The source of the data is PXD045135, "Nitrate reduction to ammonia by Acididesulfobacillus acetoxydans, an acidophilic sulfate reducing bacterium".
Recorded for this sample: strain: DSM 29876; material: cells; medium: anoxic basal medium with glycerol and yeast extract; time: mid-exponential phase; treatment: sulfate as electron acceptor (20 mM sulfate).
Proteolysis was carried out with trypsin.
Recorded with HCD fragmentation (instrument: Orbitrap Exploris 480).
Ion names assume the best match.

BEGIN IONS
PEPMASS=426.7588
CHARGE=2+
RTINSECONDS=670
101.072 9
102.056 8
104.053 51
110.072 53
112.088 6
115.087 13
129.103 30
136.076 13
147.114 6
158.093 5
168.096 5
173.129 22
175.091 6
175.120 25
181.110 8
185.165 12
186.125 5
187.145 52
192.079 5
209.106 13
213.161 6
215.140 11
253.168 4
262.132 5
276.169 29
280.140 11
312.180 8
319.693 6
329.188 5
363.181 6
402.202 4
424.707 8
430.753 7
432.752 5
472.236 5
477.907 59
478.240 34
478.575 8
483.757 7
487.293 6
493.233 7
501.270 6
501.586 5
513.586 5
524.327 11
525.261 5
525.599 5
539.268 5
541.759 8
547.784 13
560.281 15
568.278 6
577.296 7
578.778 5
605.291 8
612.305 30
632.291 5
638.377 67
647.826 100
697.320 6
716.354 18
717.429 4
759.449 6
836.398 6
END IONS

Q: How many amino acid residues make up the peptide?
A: Length: 7 residues.

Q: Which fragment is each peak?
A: 110.072 H immonium; 112.088 R-NH3 immonium; 158.093 y1-NH3; 175.120 y1; 187.145 a2; 215.140 b2; 312.180 y2; 319.693 y5++; 329.188 b3; 638.377 y5

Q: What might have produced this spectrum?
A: {"TLNVLHR": "high"}

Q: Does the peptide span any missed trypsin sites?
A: There are none.

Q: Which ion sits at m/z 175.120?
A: The peak at m/z 175.120 is assigned to y1, which represents the last residue (R), charge 1+.

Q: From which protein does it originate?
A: Thioredoxin (DEACI_2813, A0A8S0W4H4), residues 102 to 108.